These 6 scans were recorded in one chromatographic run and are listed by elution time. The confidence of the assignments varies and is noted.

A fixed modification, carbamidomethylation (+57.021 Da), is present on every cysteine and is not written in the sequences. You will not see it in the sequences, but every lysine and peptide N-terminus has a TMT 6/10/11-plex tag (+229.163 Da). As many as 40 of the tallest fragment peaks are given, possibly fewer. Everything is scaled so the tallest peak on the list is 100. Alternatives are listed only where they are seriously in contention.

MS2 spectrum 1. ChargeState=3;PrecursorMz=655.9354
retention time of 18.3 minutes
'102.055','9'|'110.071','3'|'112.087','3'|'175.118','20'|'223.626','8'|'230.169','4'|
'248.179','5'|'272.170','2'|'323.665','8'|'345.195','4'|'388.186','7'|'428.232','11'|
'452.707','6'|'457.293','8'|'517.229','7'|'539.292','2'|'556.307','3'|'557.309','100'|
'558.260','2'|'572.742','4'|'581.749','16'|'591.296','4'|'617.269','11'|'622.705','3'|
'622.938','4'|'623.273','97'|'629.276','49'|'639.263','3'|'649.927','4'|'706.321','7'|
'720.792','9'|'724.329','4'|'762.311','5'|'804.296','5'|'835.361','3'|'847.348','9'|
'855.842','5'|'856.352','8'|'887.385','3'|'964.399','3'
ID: DT[Phospho]YDEEEEAERDR
Assignment confidence: very high, 99%
Modifications: phosphorylation on T2 | Monoisotopic mass: 1964.7840 Da | Precursor neutral mass: 1964.784 Da
Fragment ions:
ion	m/z
y1 +R	175.118
y3^2 +RD	223.626
y5^2 +AE	323.665
y6^2 +E	388.186
y7^2 +E	452.707
y8^2 +E	517.229
y9^2 +E	581.749
y10^2 +D	639.263
y11^2 +Y	720.792
b1 +D	345.195
b4 +T[Phospho]YD	804.296
y4-NH3	558.260
y7-NH3	887.385
y9-H2O^2	572.742
y12-H3PO4^2	762.311
b2-H3PO4	428.232
b3-H3PO4	591.296
b4-H3PO4	706.321
b5-H3PO4	835.361
b6-H3PO4	964.399
b12-H3PO4^2	847.348
prec-H3PO4^3	623.273
prec-H2O^3	649.927
imm. E	102.055
imm. R-NH3	112.087
intact tag	230.169

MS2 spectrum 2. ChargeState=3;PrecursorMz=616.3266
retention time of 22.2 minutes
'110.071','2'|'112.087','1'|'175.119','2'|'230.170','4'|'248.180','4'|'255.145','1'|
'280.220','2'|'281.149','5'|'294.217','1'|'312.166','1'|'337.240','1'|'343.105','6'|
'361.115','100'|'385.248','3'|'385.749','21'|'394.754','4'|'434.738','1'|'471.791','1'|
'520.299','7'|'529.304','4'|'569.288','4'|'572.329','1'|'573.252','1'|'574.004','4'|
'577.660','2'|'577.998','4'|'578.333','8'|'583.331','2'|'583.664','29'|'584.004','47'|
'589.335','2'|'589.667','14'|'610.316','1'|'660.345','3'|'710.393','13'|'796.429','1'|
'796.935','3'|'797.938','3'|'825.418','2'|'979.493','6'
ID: KNS[Phospho]PGN[Deamidated]GPGGLGPR
Assignment confidence: low, 60%
Precursor neutral mass: 1845.958 Da
Fragment ions:
ion	m/z
y1 +R	175.119
y8	710.393
y9 +N[Deamidated]	825.418
y11 +PG	979.493
b1^2 +K	294.217
b3^2 +NS[Phospho]	434.738
b6^2 +PGN[Deamidated]	569.288
y2-NH3	255.145
y3-NH3	312.166
b3-H3PO4^2	385.749
b6-H3PO4^2	520.299
prec-H3PO4^3	583.664
prec-H2O^3	610.316
imm. R-NH3	112.087
intact tag	230.170
prec-H3PO4^3+i	584.004

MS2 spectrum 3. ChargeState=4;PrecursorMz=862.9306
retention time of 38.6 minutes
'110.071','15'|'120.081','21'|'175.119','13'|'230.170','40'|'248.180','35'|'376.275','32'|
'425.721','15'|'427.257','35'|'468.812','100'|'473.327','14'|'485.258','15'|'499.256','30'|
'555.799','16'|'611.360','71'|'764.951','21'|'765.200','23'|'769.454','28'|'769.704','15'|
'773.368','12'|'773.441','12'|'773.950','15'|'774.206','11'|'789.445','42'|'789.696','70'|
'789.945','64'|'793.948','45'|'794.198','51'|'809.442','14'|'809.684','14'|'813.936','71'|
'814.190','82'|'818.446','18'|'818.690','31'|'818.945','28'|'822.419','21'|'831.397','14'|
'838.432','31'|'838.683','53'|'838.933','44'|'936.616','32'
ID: SS[Phospho]LRPTPVATPSAS[Phospho]PGRS[Phospho]IT[Phospho]PPLRPK
Assignment confidence: very low, 15%
Other contenders: S[Phospho]SLRPTPVATPSAS[Phospho]PGRS[Phospho]IT[Phospho]PPLRPK (very low, 15%); SSLRPT[Phospho]PVATPSAS[Phospho]PGRS[Phospho]IT[Phospho]PPLRPK (very low, 10%); S[Phospho]SLRPTPVATPS[Phospho]ASPGRS[Phospho]IT[Phospho]PPLRPK (very low, 5%)
These differ only in where the modification sits.
Precursor neutral mass: 3447.693 Da
Fragment ions (top candidate):
ion	m/z
y1 +K	376.275
y2 +P	473.327
y6	936.616
y6^2	468.812
b5^2	425.721
b6-H3PO4^2	427.257
b10-H3PO4^2	611.360
b14-H3PO4^2	822.419
prec-H3PO4^4	838.432
intact tag	230.170
prec-H3PO4^4+i	838.683
prec-H3PO4^4+2i	838.933

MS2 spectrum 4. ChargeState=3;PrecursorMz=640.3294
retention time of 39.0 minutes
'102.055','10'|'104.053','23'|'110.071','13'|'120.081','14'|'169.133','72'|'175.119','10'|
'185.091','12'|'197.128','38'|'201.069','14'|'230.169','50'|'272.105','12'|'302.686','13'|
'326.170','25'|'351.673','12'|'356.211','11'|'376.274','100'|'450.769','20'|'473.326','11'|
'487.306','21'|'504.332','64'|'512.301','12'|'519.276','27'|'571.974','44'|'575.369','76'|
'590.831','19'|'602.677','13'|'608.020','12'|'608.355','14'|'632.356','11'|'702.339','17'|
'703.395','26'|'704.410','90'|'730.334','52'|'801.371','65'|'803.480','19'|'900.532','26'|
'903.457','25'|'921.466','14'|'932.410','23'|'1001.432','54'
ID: GS[Phospho]YIAMSPVEAQK
Assignment confidence: very high, 99%
Modifications: phosphorylation on S2 | Monoisotopic mass: 1917.9677 Da | Precursor neutral mass: 1917.966 Da
Fragment ions:
ion	m/z
y1 +K	376.274
y2 +Q	504.332
y3 +A	575.369
y4 +E	704.410
y5 +V	803.480
y6 +P	900.532
y6^2	450.769
b4	730.334
b5 +A	801.371
b6 +M	932.410
y2-NH3	487.306
b2-H3PO4	356.211
b3-H3PO4	519.276
b4-H3PO4	632.356
b5-H3PO4	703.395
b7-H3PO4	921.466
b7-H2O	1001.432
a4	702.339
int PV-CO	169.133
int SP	185.091
int PV	197.128
int PVE	326.170
imm. E	102.055
imm. M	104.053
intact tag	230.169

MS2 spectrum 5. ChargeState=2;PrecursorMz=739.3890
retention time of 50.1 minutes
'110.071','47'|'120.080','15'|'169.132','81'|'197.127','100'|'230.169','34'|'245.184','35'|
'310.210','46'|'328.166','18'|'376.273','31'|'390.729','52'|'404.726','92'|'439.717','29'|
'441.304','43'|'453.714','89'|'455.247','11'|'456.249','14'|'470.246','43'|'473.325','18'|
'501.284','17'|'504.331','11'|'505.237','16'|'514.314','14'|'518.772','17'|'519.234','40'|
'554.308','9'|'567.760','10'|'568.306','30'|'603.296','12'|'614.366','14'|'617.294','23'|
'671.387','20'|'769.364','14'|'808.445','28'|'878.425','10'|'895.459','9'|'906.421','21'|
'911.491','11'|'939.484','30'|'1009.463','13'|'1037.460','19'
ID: TTS[Phospho]LGHMPVLL
Assignment confidence: low, 50%
Other contenders: TT[Phospho]SLGHMPVLL (very low, 30%); T[Phospho]TSLGHMPVLL (very low, 15%)
These differ only in where the modification sits.
Precursor neutral mass: 1476.763 Da
Fragment ions (top candidate):
ion	m/z
y2 +LL	245.184
y4 +PV	441.304
b5	769.364
b6 +H	906.421
b6^2	453.714
b7 +M	1037.460
b7^2	519.234
b8^2 +P	567.760
b9^2 +V	617.294
b3-H3PO4	501.284
b4-H3PO4	614.366
b5-H3PO4	671.387
b6-H3PO4	808.445
b6-H3PO4^2	404.726
b7-H3PO4	939.484
b7-H3PO4^2	470.246
b8-H3PO4^2	518.772
b9-H3PO4^2	568.306
a6	878.425
a7	1009.463
int PV-CO	169.132
int PV	197.127
int PVL	310.210
int MPV	328.166
imm. H	110.071
intact tag	230.169

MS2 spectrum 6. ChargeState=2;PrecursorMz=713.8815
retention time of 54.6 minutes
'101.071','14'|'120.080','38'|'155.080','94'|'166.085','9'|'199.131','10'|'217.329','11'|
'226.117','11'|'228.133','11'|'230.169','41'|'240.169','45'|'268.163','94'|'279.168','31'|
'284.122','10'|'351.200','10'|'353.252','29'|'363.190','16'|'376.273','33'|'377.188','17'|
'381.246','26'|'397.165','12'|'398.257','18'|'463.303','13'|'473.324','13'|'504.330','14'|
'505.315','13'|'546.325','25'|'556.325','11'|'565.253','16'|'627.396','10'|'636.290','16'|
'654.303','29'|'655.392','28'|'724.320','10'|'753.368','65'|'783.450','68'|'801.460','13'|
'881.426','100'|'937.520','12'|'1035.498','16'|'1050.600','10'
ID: S[Phospho]VSAVQPGLLF
Assignment confidence: very high, 99%
Modifications: phosphorylation on S1 | Monoisotopic mass: 1425.7472 Da | Precursor neutral mass: 1425.748 Da
Fragment ions:
ion	m/z
y1 +F	166.085
y2 +L	279.168
y5 +PGL	546.325
b1 +S[Phospho]	397.165
b4 +VSA	654.303
b5 +V	753.368
b6 +Q	881.426
b8 +PG	1035.498
b2-H3PO4	398.257
b3-H2O	565.253
b4-H3PO4	556.325
b4-H2O	636.290
b5-H3PO4	655.392
b6-H3PO4	783.450
b8-H3PO4	937.520
b9-H3PO4	1050.600
int PG	155.080
int QP	226.117
int VQ	228.133
int PGL	268.163
int PGLL	381.246
imm. Q	101.071
imm. F	120.080
intact tag	230.169

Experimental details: The sample is from Danio rerio. The study asks how loss of the fatty acid elongase elovl6 rewires lipid and glucose metabolism in zebrafish liver. Livers of wild-type and elovl6 knockout fish (three fish pooled per sample, three samples per genotype) were analysed by transcriptomics, TMT proteomics and TMT phosphoproteomics. These runs are high-pH fractions of one TMT-labelled, phosphopeptide-enriched pool holding both genotypes. Sample details: material: liver; extract: IMAC phosphopeptide enrichment; tmt mix: wild type and elovl6 knockout livers. Protease: trypsin. Tandem mass spectra were obtained on Q Exactive Plus by means of HCD fragmentation.